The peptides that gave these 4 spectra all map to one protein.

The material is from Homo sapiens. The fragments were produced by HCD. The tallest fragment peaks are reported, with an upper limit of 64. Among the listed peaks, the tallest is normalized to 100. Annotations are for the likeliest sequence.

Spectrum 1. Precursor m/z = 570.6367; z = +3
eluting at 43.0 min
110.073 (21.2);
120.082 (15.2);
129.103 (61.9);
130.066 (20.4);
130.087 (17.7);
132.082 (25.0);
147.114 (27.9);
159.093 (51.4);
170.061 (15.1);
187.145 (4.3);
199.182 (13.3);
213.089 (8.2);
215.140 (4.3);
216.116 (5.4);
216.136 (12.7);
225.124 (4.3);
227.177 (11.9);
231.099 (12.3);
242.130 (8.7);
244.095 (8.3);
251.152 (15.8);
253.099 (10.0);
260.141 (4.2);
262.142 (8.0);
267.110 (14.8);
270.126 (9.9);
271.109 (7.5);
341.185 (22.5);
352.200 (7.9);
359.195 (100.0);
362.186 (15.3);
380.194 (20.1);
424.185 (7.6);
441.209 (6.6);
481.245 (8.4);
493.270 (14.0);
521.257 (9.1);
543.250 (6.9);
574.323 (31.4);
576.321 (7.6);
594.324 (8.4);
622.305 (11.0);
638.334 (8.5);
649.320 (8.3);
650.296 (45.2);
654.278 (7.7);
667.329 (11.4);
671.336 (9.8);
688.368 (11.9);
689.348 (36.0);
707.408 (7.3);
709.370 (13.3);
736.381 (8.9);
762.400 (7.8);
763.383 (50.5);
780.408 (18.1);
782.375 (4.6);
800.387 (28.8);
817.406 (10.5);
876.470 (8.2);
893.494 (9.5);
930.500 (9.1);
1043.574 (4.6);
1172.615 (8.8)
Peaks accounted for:
147.114 → y1
262.142 → y2
359.195 → y3
574.323 → y5
689.348 → y6
817.406 → y7
930.500 → y8
1043.574 → y9
1172.615 → y10
762.400 → y13²⁺
667.329 → b5
780.408 → b6
893.494 → b7
129.103 → y1-H2O
130.087 → y1-NH3
341.185 → y3-H2O
671.336 → y6-H2O
800.387 → y7-NH3
270.126 → b2-H2O
649.320 → b5-H2O
260.141 → a2
187.145 → internal-TI-CO
199.182 → internal-LL-CO
213.089 → internal-PD
215.140 → internal-TI
216.136 → internal-SK
227.177 → internal-LL
244.095 → internal-QD
251.152 → internal-IH
267.110 → internal-HE
352.200 → internal-TIH
362.186 → internal-IHE-H2O
380.194 → internal-IHE
481.245 → internal-TIHE
110.073 → imm(H)
159.093 → imm(W)
Top hit: WTIHELLQDSKPDK
Confidence in the match: 99%

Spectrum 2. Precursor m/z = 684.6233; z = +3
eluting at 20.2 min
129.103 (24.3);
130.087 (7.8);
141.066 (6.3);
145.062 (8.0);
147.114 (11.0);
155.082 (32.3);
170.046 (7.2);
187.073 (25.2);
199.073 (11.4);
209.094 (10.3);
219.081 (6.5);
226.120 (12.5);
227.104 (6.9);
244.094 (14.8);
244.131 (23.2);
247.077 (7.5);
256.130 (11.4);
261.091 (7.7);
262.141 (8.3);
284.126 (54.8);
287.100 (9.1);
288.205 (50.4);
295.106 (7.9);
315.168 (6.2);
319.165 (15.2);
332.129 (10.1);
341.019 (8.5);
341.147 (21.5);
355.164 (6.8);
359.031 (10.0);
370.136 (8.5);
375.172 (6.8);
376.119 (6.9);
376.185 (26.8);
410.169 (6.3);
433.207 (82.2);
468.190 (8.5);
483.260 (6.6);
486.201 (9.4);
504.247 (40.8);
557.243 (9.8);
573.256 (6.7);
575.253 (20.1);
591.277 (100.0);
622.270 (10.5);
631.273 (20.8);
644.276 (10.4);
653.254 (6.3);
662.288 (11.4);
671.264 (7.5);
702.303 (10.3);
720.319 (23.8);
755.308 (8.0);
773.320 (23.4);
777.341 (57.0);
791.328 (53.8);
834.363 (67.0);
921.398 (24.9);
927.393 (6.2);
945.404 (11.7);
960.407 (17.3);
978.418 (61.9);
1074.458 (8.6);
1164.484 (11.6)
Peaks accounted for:
147.114 → y1
262.141 → y2
319.165 → y3
376.185 → y4
433.207 → y5
504.247 → y6
591.277 → y7
720.319 → y8
777.341 → y9
834.363 → y10
921.398 → y11
978.418 → y12
1164.484 → y14
631.273 → y15²⁺
244.131 → b2
375.172 → b3
575.253 → b5
662.288 → b6
791.328 → b7
945.404 → b9
129.103 → y1-H2O
130.087 → y1-NH3
702.303 → y8-H2O
960.407 → y12-H2O
622.270 → y15-H2O²⁺
226.120 → b2-H2O
227.104 → b2-NH3
486.201 → b4-H2O
557.243 → b5-H2O
644.276 → b6-H2O
773.320 → b7-H2O
927.393 → b9-H2O
145.062 → internal-GS
155.082 → internal-PG
187.073 → internal-GE
219.081 → internal-DM-CO
244.094 → internal-GEG
247.077 → internal-DM
261.091 → internal-ME
284.126 → internal-EPG
287.100 → internal-GGGD
332.129 → internal-MEA
341.147 → internal-PGEG
376.119 → internal-DME
Top hit: KDMEASEPGEGSGGESAGGGDK
Confidence in the match: 99%

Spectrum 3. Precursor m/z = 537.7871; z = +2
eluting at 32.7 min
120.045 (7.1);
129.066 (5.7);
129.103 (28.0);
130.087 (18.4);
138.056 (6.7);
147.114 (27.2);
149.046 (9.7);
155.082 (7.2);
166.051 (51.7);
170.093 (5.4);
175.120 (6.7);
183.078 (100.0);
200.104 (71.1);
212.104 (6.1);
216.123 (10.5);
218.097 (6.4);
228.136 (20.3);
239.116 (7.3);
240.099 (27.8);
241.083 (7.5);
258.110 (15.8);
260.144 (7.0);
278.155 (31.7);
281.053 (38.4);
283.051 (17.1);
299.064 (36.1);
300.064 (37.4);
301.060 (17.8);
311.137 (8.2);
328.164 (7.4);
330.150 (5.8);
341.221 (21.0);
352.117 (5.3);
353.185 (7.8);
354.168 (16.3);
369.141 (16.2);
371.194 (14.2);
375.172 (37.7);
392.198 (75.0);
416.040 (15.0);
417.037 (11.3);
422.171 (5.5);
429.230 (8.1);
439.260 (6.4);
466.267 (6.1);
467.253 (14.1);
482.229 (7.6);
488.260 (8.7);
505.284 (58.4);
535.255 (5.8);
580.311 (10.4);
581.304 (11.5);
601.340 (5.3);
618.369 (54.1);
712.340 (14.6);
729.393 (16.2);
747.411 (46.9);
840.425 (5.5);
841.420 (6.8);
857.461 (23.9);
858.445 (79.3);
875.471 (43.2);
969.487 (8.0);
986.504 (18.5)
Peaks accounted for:
147.114 → y1
278.155 → y2
392.198 → y3
505.284 → y4
618.369 → y5
747.411 → y6
875.471 → y7
200.104 → b2
328.164 → b3
129.103 → y1-H2O
130.087 → y1-NH3
260.144 → y2-H2O
375.172 → y3-NH3
488.260 → y4-NH3
601.340 → y5-NH3
857.461 → y7-H2O
858.445 → y7-NH3
429.230 → y7-H2O²⁺
986.504 → y8-NH3
183.078 → b2-NH3
311.137 → b3-NH3
228.136 → internal-LN
240.099 → internal-QE-H2O
258.110 → internal-QE
341.221 → internal-LLN
353.185 → internal-QEL-H2O
371.194 → internal-QEL
Top hit: AQQELLNMK
Confidence in the match: 99%

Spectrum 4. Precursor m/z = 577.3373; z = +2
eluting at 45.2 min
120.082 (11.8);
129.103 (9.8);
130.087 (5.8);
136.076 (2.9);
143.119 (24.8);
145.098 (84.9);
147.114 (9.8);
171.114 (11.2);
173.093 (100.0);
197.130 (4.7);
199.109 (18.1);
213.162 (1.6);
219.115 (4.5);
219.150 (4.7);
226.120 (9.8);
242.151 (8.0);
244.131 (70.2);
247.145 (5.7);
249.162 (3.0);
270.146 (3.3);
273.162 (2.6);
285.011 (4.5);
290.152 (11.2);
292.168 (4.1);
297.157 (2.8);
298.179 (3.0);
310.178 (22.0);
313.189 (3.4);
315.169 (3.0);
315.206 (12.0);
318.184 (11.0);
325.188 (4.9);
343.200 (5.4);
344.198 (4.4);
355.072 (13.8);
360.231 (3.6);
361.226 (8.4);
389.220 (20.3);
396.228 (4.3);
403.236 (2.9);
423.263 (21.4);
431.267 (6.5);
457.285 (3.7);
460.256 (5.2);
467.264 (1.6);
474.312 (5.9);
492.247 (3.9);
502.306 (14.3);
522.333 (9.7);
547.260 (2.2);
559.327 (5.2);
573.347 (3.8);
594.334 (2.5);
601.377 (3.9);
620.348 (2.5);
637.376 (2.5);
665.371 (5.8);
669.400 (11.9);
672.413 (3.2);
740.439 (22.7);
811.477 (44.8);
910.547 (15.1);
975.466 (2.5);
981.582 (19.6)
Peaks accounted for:
147.114 → y1
310.178 → y2
423.263 → y3
522.333 → y4
669.400 → y5
740.439 → y6
811.477 → y7
910.547 → y8
981.582 → y9
173.093 → b2
244.131 → b3
343.200 → b4
129.103 → y1-H2O
130.087 → y1-NH3
292.168 → y2-H2O
226.120 → b3-H2O
325.188 → b4-H2O
396.228 → b5-H2O
467.264 → b6-H2O
145.098 → a2
315.206 → a4
143.119 → internal-AV-CO
171.114 → internal-AV
213.162 → internal-VL
219.115 → internal-AF
219.150 → internal-FV-CO
242.151 → internal-AAV
247.145 → internal-FV
290.152 → internal-AAF
313.189 → internal-AAVA
318.184 → internal-AFV
360.231 → internal-FVL
389.220 → internal-VAAF
431.267 → internal-AFVL
120.082 → imm(F)
136.076 → imm(Y)
Top hit: TAAVAAFVLYK
Confidence in the match: 99%

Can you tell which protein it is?
Coiled-coil domain-containing protein 107 (CCDC107, Q8WV48).

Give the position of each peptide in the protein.
TAAVAAFVLYK (73-83), AQQELLNMK (144-152), WTIHELLQDSKPDK (154-167), KDMEASEPGEGSGGESAGGGDK (167-188).

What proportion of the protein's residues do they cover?
Together they cover 55 out of 283 residues (19%).